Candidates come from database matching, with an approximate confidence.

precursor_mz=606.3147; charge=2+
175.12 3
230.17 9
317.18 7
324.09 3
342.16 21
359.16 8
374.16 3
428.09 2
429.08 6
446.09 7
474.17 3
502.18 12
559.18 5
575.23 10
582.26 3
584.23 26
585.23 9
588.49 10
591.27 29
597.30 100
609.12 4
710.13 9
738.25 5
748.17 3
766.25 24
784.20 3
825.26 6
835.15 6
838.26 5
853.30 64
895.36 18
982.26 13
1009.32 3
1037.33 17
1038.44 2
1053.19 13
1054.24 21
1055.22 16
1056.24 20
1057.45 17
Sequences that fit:
* [TMT6plex]-SGQTYSPSR 0.99
Molecular formula: C48[13C]4H83N14[15N]O18
Error: +0.3 ppm
Peak labels: precursor-H2O++ = 597.30 | b6 = 853.30 | y5-H2O = 591.27 | b5 = 766.25 | y3-NH3 = 342.16 | y8 = 895.36 | b8 = 1037.33 | b3 = 502.18 | a4 = 575.23 | y6 = 710.13 | y3 = 359.16 | b1 = 317.18 | y4 = 446.09 | y4-NH3 = 429.08 | a6 = 825.26 | a5 = 738.25 | y7 = 838.26 | y5 = 609.12 | y1 = 175.12 | b2 = 374.16 | a3 = 474.17 | b5-H2O = 748.17 | a8 = 1009.32 | b8 isotope = 1038.44 | y4-H2O = 428.09

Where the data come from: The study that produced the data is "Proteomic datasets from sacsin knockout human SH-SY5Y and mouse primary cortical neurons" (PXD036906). Taxonomy: Mus musculus. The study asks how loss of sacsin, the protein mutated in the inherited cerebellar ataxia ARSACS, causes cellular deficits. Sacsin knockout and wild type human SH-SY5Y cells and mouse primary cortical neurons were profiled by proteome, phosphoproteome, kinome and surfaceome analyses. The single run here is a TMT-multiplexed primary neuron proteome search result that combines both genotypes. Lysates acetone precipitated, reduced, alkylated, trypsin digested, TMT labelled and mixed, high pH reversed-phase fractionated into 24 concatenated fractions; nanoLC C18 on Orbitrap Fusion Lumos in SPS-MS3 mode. Proteolytic enzyme: trypsin. Spectra were acquired by CID fragmentation. Fragment m/z values are accurate only to about 0.5.